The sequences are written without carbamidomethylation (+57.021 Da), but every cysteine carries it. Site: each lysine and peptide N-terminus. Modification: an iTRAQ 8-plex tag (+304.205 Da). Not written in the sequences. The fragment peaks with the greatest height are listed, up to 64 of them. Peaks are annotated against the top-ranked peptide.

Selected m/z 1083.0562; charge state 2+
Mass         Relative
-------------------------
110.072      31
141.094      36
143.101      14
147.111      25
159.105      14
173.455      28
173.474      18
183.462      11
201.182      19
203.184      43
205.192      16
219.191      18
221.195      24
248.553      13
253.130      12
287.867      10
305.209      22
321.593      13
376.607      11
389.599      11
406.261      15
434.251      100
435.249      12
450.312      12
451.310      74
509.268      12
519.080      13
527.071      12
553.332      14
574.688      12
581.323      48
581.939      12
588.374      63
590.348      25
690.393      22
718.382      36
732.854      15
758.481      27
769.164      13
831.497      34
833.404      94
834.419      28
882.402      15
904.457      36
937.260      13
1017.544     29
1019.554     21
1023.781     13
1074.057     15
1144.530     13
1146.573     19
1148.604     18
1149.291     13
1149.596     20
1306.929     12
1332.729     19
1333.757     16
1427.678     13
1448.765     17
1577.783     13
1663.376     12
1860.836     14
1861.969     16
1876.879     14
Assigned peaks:
m/z 451.310: y(1)
m/z 588.374: y(2)
m/z 758.481: y(4)
m/z 1019.554: y(6)
m/z 1148.604: y(7)
m/z 1332.729: y(9)
m/z 434.251: b(1)
m/z 581.323: b(2)
m/z 718.382: b(3)
m/z 833.404: b(4)
m/z 904.457: b(5)
m/z 1017.544: b(6)
m/z 509.268: b(6)^2+
m/z 1146.573: b(7)
m/z 732.854: b(10)^2+
m/z 1577.783: b(11)
m/z 406.261: a(1)
m/z 553.332: a(2)
m/z 690.393: a(3)
m/z 1074.057: parent-18^2+
m/z 110.072: imm(H)
Hits:
* EFHDAIECTGIHK | 99%
Modifications: only the fixed ones
Mass error: -10.1 ppm
Measured neutral mass: 2164.098 Da

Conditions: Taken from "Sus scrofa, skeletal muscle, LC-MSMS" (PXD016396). Taxon: Sus scrofa domesticus. Conditions of this sample: run type: fraction series; strain: Duroc x Landrace x Large White crossbred; material: longissimus dorsi skeletal muscle; multiplexed diets: control (1.31% lysine), lysine deficiency (0.83% lysine), lysine rescue, pooled reference; fraction: 10. Protein digestion was performed with trypsin. For these measurements the instrument was Orbitrap Fusion and fragmentation was done by HCD.